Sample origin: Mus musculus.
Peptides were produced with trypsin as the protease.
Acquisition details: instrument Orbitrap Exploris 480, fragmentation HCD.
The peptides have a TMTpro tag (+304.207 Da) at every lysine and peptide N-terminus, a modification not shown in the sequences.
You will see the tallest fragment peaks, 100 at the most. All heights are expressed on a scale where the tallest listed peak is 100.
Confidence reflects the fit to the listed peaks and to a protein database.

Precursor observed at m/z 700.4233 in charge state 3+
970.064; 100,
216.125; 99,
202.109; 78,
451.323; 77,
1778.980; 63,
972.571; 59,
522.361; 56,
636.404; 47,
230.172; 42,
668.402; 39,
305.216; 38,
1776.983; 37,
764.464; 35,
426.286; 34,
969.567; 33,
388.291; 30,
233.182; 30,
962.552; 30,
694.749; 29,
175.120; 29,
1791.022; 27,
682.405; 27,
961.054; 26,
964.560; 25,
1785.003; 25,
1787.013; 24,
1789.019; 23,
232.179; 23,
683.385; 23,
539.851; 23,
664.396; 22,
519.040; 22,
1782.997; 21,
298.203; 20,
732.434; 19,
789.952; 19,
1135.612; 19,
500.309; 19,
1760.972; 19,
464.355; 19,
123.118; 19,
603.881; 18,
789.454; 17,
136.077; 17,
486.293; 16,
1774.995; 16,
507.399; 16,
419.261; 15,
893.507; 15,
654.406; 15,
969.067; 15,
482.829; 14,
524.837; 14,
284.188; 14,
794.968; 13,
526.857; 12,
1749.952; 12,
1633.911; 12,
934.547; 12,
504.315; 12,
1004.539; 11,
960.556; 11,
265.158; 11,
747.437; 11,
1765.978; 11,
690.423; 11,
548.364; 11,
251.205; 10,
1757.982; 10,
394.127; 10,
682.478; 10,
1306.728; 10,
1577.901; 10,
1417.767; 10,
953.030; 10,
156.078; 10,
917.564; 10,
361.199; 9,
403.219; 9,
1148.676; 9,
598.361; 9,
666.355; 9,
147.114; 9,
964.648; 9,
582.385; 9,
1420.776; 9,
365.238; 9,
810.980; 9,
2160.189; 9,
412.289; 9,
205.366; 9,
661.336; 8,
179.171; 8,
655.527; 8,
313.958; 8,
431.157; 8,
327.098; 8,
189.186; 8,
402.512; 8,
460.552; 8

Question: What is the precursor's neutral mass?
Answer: It is 2098.248 Da, since (m/z − 1.00728) × 3 gives that value.

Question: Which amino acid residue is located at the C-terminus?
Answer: K = lysine.

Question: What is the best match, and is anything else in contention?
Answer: NKLNQEQNAK
Confidence in the match: 0.99

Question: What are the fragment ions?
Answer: whole tag = 305.216; b1 = 419.261; b2^2 = 426.286; y1 = 451.323; b3^2 = 482.829; y2 = 522.361; b4^2 = 539.851; b5^2 = 603.881; y3 = 636.404; b6^2 = 668.402; p-NH3^3 = 694.749; b7^2 = 732.434; y4-NH3 = 747.437; y4 = 764.464; b8^2 = 789.454; b8^2 iso1 = 789.952; y5 = 893.507; b3 = 964.648; y6-NH3 = 1004.539; y7 = 1135.612; b8 = 1577.901

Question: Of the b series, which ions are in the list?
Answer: b1, b2, b3, b4, b5, b6, b7 and b8.

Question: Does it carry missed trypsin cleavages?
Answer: 1, C-terminal to K2.